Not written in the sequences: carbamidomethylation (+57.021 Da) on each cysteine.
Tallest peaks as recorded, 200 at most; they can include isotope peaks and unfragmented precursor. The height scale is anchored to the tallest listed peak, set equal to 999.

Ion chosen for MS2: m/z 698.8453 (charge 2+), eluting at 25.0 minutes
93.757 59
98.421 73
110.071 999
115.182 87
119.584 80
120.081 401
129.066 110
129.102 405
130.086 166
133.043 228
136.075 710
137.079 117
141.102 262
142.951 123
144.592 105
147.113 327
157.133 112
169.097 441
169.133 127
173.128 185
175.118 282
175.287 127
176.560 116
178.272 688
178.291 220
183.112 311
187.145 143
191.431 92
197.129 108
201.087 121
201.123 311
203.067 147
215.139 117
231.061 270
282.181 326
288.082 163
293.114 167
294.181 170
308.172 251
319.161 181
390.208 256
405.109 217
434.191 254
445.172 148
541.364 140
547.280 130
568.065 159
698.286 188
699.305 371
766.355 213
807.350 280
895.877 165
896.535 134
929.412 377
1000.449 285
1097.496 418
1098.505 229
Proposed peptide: VTVPAYFNDSQR
Chance of being right: 0.99
Not ruled out: nothing close
PTMs: none
Calculated monoisotopic mass: 1395.6783 Da
Backbone bonds with an ion: 7 of 11
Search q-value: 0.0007
Protein match: Heat shock cognate 71 kDa protein (HSPA8, P11142)
Protein positions: 144-155
Precursor neutral mass: 1395.676 Da
Labelled peaks: F immonium 120.081 | Y immonium 136.075 | Y immonium 13C 137.079 | a2 173.128 | y1 175.118 | b2-H2O 183.112 | b2 201.123 | b3-H2O 282.181 | y3 390.208 | y6 766.355 | y7 929.412 | y8 1000.449 | y9 1097.496 | y9 13C 1098.505

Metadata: The material is from Homo sapiens. Recorded for this sample: material: conditioned medium; strain: follower subpopulation. The peptides result from digestion with trypsin. Run on Thermo Orbitrap Fusion Lumos Tribrid, fragmented with HCD.